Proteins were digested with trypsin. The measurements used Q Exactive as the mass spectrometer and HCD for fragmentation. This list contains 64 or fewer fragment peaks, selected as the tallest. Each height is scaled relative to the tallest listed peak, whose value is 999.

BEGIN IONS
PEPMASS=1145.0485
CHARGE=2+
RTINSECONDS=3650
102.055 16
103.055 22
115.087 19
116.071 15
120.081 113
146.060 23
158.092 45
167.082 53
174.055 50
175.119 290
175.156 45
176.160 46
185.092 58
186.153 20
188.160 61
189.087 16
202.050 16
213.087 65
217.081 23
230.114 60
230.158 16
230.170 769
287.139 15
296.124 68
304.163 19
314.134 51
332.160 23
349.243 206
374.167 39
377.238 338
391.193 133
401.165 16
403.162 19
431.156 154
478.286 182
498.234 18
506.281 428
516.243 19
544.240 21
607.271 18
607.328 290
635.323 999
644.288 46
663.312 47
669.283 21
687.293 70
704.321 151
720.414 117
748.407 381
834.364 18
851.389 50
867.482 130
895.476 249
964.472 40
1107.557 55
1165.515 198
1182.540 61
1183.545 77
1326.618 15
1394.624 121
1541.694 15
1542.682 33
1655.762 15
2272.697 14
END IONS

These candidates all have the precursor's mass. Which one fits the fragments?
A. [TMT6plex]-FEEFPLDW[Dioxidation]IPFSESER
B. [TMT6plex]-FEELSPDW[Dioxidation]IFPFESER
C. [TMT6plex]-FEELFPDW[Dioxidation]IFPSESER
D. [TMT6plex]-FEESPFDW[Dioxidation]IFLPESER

C; [TMT6plex]-FEELFPDW[Dioxidation]IFPSESER.

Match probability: 0.90
Fragment matches:
E immonium	102.06
F immonium	120.08
y1-NH3	158.09
int PS-H2O	167.08
y1	175.12
int PS	185.09
int SE-CO	189.09
int PD	213.09
int SE	217.08
tag ion	230.17
int PSE-H2O	296.12
y2	304.16
int PSE	314.13
int W[Dioxidation]I	332.16
a1	349.24
y3-NH3	374.17
b1	377.24
y3	391.19
int PSES	401.17
int PDW[Dioxidation]	431.16
a2	478.29
b2	506.28
int PDW[Dioxidation]I	544.24
y5	607.27
a3	607.33
b3	635.32
y6-NH3	687.29
y6	704.32
a4	720.41
b4	748.41
y7-NH3	834.36
y7	851.39
a5	867.48
b5	895.48
y8	964.47
b7	1107.56
y9-NH3	1165.52
y9	1182.54
y9 13C	1183.55
y11	1394.62
y12	1541.69